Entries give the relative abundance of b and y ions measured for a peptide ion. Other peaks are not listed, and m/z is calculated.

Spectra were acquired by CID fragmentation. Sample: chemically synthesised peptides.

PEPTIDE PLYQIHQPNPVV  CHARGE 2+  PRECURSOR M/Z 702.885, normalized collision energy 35
(211.144 0.010) [b(2)]; (314.207 0.100) [y(3)]; (374.207 0.040) [b(3)]; (428.250 0.020) [y(4)]; (489.264 0.010) [b(8)++]; (502.266 0.080) [b(4)]; (516.285 0.010) [y(9)++]; (525.303 0.140) [y(5)]; (546.285 0.250) [b(9)++]; (594.812 0.460) [b(10)++]
(597.817 0.040) [y(10)++]; (615.350 0.110) [b(5)]; (644.346 1.000) [b(11)++]; (653.362 0.120) [y(6)]; (654.359 0.080) [y(11)++]; (752.409 0.100) [b(6)]; (790.421 0.100) [y(7)]; (880.468 0.180) [b(7)]; (903.505 0.040) [y(8)]; (977.520 0.030) [b(8)]
(1031.563 0.050) [y(9)]; (1091.563 0.310) [b(9)]; (1194.627 0.060) [y(10)]

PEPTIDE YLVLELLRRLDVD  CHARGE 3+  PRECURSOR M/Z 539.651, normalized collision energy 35
(277.155 0.167) [b(2)]; (376.223 0.024) [b(3)]; (500.301 0.024) [y(8)++]; (564.822 0.060) [y(9)++]; (621.364 0.214) [y(10)++]; (670.898 1.000) [y(11)++]; (692.919 0.024) [b(11)++]; (727.440 0.167) [y(12)++]; (742.453 0.060) [b(12)++]

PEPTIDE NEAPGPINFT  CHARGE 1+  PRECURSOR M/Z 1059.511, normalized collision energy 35
(591.314 0.050) [y(5)]; (679.341 0.040) [b(7)]; (745.388 1.000) [y(7)]; (793.384 0.020) [b(8)]; (816.425 0.230) [y(8)]; (940.452 0.120) [b(9)]